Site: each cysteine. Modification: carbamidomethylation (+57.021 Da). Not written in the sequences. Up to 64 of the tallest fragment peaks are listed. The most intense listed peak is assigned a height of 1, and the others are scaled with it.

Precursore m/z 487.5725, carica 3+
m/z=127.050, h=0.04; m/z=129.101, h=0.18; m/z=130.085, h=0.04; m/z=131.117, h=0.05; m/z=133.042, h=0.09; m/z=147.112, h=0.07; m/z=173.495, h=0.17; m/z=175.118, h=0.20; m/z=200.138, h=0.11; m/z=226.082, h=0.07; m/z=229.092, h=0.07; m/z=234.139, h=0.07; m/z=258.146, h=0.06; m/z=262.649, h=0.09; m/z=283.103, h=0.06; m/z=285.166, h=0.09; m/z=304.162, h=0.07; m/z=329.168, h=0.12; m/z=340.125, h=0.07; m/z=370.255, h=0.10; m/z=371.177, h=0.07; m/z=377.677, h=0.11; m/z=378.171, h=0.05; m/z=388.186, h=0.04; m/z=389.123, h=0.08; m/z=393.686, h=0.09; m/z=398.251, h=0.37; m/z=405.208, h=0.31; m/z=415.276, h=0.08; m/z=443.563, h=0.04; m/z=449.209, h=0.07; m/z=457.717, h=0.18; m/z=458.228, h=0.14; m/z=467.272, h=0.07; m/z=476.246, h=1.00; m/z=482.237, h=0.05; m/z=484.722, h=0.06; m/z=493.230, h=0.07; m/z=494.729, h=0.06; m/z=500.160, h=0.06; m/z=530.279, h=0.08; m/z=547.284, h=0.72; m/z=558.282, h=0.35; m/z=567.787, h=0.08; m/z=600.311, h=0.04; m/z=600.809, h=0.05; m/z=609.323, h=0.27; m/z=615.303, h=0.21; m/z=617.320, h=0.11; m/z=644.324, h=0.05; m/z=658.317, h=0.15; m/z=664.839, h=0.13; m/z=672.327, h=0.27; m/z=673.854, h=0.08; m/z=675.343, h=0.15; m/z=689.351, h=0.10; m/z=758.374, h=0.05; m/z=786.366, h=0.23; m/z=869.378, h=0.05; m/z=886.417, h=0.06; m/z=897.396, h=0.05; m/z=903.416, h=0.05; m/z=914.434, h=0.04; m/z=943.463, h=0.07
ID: RQLCGGNQAATER
Posterior probability: 0.99
PTMs: only the fixed ones
Mass error: +0.5 ppm
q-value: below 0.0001
Protein match: Ran-binding protein 10 (Ranbp10, Q6VN19)
Position in protein: 498-510
Fragment annotation: {"immonium C(cam)": 133.04, "y1+": 175.12, "internal-GGN": 229.09, "b2+": 285.17, "y2+": 304.16, "y6-H2O++": 329.17, "a3+": 370.26, "y3-NH3+": 388.19, "internal-CGGN": 389.12, "b7++": 393.69, "b3+": 398.25, "y3+": 405.21, "b8++": 457.72, "y4+": 476.25, "b9-NH3++": 484.72, "b9++": 493.23, "y5+": 547.28, "b4+": 558.28, "b5+": 615.30, "y6-NH3+": 658.32, "b6+": 672.33, "y6+": 675.34, "a7+": 758.37, "b7+": 786.37, "b8-NH3+": 897.40, "b8+": 914.43}

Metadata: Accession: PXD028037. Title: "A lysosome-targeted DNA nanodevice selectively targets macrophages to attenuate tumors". The sample analysed here came from Mus musculus. The proteins had been digested by trypsin. Fragment spectra were generated by HCD and measured on Orbitrap Fusion Lumos.